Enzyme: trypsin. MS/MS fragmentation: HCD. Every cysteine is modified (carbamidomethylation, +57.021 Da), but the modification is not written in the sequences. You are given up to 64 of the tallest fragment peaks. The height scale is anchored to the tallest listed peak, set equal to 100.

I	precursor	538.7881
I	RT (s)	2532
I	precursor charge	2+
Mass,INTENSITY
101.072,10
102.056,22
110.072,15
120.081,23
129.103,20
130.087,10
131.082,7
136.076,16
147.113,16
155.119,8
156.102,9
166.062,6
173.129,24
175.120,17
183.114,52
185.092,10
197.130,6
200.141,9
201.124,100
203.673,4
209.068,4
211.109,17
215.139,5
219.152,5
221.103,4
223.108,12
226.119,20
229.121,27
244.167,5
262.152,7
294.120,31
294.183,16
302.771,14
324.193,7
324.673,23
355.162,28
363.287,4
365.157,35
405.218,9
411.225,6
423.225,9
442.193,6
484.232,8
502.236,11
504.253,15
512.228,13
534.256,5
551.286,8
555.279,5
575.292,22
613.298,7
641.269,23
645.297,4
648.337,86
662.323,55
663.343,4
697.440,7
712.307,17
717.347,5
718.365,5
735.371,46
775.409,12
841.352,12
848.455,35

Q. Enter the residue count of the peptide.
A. 9 residues long.

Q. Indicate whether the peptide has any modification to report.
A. No, nothing to report.

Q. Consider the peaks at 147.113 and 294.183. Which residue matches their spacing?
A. Delta = 147.070; match: phenylalanine (F) (residue mass 147.068).

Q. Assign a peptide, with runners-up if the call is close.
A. {"EVLSPQEFK": "high"}

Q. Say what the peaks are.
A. [(147.113, "y1"), (294.183, "y2"), (423.225, "y3"), (551.286, "y4"), (648.337, "y5"), (324.673, "y5^2"), (735.371, "y6"), (848.455, "y7"), (229.121, "b2"), (129.103, "y1-18"), (130.087, "y1-17"), (405.218, "y3-18"), (534.256, "y4-17"), (211.109, "b2-18"), (324.193, "b3-18"), (411.225, "b4-18"), (102.056, "a1"), (201.124, "a2"), (185.092, "int SP"), (226.119, "int PQ"), (355.162, "int PQE"), (442.193, "int SPQE"), (502.236, "int PQEF"), (101.072, "imm(Q)"), (120.081, "imm(F)")]

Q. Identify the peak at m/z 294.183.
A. The m/z 294.183 peak is y2, meaning the last 2 residues (FK), charge 1+.

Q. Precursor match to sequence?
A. The calculated m/z comes out at 538.7848, for an error of +6.2 ppm.

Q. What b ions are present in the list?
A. b2.

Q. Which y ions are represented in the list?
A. y1, y2, y3, y4, y5, y6 and y7.